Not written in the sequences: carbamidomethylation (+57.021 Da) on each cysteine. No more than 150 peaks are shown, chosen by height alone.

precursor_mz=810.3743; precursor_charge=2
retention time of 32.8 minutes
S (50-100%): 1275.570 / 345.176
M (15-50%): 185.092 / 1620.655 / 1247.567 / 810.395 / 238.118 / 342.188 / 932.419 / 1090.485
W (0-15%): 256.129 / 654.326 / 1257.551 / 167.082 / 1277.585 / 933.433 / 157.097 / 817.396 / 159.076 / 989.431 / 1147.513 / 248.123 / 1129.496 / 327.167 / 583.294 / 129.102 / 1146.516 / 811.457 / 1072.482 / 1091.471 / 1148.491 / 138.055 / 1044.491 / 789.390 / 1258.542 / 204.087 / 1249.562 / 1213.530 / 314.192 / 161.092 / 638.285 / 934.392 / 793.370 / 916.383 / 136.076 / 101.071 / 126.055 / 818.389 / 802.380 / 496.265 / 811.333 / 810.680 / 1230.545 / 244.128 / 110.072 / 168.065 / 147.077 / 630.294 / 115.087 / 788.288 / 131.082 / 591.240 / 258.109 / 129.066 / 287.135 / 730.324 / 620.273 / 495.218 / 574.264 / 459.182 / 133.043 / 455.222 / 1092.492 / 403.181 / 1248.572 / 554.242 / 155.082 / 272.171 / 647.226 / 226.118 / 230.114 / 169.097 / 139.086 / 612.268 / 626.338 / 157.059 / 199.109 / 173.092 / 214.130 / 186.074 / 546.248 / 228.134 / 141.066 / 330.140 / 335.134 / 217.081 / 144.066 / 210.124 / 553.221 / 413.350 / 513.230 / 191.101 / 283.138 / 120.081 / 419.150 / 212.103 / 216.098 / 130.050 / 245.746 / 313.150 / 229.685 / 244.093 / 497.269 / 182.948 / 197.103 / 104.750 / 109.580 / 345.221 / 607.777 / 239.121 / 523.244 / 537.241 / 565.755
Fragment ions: 161.09 -> y2, 248.12 -> y3, 345.18 -> y4, 214.13 -> b2, 342.19 -> b3, 496.27 -> b5, 583.29 -> b6, 654.33 -> b7, 817.40 -> b8, 932.42 -> b9, 989.43 -> b10, 495.22 -> b10²⁺, 1090.49 -> b11, 1147.51 -> b12, 574.26 -> b12²⁺, 1275.57 -> b13, 638.29 -> b13²⁺, 730.32 -> b15²⁺, 230.11 -> y3-H2O, 327.17 -> y4-H2O, 455.22 -> y5-H2O, 513.23 -> y6-NH3, 197.10 -> b2-NH3, 1072.48 -> b11-H2O, 537.24 -> b11-NH3²⁺, 1129.50 -> b12-H2O, 565.76 -> b12-NH3²⁺, 1257.55 -> b13-H2O, 314.19 -> a3, 626.34 -> a7, 1247.57 -> a13, 131.08 -> internal-SA-CO, 141.07 -> internal-SA-H2O, 155.08 -> internal-PG, 157.10 -> internal-PS-CO, 159.08 -> internal-SA, 167.08 -> internal-PS-H2O, 185.09 -> internal-PS, 216.10 -> internal-GSA, 226.12 -> internal-QP, 238.12 -> internal-PSA-H2O, 256.13 -> internal-PSA, 283.14 -> internal-GQP, 287.14 -> internal-TGQ, 313.15 -> internal-QPS, 591.24 -> internal-PGSAYD, 101.07 -> imm(Q), 136.08 -> imm(Y), 239.12 -> internal-PSA-H2O iso1, 497.27 -> b5 iso1, 1248.57 -> a13 iso1
Potential peptides:
* RGQPGSAYDGTGQPSAA - 99%
PTMs: none | Mass error: +0.3 ppm | Bond coverage: 13 of 16 | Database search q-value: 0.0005 | Protein's organism: Mus musculus | Observed mass: 1618.734 Da

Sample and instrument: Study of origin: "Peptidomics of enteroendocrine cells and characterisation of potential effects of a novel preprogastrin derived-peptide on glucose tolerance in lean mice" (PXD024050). Source organism: Mus musculus. Digestion: none; peptides measured without protease treatment. Run on Q Exactive.